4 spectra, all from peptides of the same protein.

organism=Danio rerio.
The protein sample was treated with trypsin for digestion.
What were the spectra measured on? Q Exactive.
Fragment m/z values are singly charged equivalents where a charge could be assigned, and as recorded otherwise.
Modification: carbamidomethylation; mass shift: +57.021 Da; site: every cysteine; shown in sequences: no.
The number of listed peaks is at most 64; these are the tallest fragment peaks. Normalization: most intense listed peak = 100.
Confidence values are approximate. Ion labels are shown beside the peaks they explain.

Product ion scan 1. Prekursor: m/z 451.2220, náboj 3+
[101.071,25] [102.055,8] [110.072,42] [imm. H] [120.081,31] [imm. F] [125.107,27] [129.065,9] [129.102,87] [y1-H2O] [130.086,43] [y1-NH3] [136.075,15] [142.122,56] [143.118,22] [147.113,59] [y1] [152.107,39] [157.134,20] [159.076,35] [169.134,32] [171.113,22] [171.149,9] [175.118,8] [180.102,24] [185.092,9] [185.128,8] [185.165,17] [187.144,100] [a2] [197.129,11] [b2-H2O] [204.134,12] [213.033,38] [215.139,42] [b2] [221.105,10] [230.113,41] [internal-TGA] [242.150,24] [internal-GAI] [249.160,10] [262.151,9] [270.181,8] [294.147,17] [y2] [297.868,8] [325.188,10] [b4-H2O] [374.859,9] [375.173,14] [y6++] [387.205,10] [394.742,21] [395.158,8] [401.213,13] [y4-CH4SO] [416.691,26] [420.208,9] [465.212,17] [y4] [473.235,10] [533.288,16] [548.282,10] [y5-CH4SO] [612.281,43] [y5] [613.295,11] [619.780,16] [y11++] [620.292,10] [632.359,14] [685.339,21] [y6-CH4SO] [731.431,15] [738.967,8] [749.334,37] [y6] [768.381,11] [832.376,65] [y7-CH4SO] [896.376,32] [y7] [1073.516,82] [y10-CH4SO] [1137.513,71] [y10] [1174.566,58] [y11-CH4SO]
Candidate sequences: {"LTGAIM[Oxidation]HFGNM[Oxidation]K": "secure, 98%"}

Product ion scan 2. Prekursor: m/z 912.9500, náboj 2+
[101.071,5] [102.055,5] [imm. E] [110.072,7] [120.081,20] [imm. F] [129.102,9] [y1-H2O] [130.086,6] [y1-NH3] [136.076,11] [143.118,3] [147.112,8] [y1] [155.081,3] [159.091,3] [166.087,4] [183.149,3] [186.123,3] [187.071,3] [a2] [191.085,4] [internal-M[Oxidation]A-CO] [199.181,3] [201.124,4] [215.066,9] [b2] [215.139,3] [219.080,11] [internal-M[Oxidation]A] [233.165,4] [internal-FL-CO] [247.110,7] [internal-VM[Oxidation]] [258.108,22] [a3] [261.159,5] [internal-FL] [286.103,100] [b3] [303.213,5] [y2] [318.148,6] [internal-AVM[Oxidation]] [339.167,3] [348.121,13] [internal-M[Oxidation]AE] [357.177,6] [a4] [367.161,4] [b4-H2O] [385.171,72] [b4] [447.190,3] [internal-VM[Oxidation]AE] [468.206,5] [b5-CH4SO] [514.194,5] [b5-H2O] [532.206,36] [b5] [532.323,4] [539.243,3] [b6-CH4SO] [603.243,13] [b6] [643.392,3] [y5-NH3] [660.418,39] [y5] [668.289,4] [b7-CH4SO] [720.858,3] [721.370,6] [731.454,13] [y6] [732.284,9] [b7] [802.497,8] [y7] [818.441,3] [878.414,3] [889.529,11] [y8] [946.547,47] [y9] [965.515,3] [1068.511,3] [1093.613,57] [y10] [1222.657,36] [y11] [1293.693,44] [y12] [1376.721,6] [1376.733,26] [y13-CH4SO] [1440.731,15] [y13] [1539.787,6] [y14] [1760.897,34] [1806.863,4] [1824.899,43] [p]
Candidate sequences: {"[Acetyl]-GDAVM[Oxidation]AEFGSAAPFLRK": "secure, 99%"}

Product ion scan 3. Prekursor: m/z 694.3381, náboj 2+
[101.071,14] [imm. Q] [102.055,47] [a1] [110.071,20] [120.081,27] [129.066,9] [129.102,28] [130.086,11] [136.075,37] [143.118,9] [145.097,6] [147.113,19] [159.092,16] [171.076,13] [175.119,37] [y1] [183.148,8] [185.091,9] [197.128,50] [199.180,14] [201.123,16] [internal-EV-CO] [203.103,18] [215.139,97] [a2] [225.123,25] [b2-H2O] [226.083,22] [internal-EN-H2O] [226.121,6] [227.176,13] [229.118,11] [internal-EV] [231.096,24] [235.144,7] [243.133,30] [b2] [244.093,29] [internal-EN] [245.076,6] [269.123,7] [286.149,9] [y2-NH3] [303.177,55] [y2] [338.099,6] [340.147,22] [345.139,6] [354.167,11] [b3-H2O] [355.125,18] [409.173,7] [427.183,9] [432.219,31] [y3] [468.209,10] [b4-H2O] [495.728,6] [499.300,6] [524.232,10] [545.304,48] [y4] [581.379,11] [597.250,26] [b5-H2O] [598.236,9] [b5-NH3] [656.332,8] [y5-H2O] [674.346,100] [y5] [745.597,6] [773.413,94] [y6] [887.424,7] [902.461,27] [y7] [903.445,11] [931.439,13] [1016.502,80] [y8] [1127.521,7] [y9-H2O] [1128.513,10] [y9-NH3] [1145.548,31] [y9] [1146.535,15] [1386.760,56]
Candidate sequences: {"ELENEVELEQR": "secure, 99%"}

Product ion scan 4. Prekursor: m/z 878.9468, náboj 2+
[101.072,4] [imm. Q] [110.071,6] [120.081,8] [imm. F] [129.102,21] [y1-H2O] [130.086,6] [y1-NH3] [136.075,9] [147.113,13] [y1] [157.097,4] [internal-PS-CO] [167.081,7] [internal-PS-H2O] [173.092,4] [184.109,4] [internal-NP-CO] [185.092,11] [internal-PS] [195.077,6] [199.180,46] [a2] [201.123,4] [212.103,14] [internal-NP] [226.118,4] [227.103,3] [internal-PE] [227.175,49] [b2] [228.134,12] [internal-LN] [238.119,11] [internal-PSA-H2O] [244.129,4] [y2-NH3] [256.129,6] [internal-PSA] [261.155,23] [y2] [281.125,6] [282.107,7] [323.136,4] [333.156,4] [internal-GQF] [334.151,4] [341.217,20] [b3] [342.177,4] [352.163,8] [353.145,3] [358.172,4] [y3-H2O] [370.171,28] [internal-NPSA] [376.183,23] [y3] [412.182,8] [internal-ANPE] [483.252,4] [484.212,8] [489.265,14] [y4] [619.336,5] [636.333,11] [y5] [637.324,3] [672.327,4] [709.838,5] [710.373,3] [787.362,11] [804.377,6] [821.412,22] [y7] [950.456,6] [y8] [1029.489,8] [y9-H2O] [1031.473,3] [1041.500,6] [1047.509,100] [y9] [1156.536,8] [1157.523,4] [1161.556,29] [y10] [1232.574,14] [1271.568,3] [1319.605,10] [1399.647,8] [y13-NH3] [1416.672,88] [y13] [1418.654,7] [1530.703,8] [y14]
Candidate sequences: {"ILNPSANPEGQFIDNK": "secure, 99%"}

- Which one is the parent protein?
  Slow myosin heavy chain 1 isoform X1 (smyhc1, A0ACD6B7H9).